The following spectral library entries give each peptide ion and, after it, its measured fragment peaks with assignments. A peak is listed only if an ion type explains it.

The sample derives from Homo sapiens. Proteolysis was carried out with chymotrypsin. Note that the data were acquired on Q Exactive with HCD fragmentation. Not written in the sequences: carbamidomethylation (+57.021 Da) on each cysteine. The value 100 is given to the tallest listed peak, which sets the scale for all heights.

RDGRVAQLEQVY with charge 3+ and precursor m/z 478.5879
136.076 | 29.8% <imm Y>
182.081 | 47.0% <y1>
243.133 | 1.0% <b4 2+>
272.136 | 3.3% <b2>
281.149 | 3.5% <y2>
392.214 | 9.5% <b7 2+>
440.244 | 2.5% <b8-NH3 2+>
448.757 | 15.1% <b8 2+>
504.763 | 1.9% <b9-NH3 2+>
513.278 | 57.9% <b9 2+>
568.306 | 1.0% <b10-H2O 2+>
568.794 | 5.7% <b10-NH3 2+>
577.307 | 100.0% <b10 2+>
618.329 | 2.5% <b11-NH3 2+>
626.841 | 16.2% <b11 2+>
766.394 | 1.7% <b7-NH3>
879.481 | 1.3% <b8-NH3>
1008.521 | 1.6% <b9-NH3>
1153.598 | 1.1% <b10>
ID confidence: high